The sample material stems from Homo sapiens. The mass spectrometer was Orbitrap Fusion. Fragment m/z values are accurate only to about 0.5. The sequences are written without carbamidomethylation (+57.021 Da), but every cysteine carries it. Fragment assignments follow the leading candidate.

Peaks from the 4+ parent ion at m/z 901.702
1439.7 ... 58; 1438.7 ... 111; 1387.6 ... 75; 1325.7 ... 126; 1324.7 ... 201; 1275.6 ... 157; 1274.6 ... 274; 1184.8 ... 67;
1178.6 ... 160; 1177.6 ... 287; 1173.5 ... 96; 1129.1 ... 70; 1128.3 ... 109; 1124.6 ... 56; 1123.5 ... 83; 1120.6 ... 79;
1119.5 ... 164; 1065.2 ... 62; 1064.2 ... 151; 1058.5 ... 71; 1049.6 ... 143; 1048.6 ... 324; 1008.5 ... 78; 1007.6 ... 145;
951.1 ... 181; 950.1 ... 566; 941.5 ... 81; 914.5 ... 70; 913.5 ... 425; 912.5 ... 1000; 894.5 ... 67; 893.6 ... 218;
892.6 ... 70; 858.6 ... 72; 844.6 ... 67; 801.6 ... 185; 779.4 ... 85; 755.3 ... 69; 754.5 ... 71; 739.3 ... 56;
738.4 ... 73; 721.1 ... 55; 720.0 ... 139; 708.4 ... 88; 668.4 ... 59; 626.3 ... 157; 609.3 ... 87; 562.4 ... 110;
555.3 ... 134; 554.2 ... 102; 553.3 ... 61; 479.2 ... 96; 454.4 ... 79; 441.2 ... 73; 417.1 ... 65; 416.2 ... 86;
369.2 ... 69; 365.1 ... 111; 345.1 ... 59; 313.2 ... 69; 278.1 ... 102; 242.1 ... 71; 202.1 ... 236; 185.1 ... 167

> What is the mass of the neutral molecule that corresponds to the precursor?
(m/z − 1.00728) × 4 = 3602.779 Da.

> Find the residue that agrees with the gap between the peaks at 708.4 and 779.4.
Delta = 71.0; match: alanine (A) (residue mass 71.0).

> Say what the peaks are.
313.2 y3 +SAK(+8)
441.2 y4 +Q
554.2 y5 +L
754.5 y7 +SL
950.1 y17++
1007.6 y18++ +D
1064.2 y19++ +I
1128.3 y20++ +Q
1184.8 y21++ +L
609.3 b5
708.4 b6 +V
779.4 b7 +A
454.4 b8++ +Q
1123.5 b10 +TD
562.4 b10++
912.5 b24+++
892.6 y16-H2O++
1119.5 y20-NH3++ or y20-H2O++
1124.6 b10 13C

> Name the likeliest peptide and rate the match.
1) NQK(+8)DDVAQTDLLQIDPNFGSK(+8)EDFDSLLQSAK(+8) (confidence 0.99)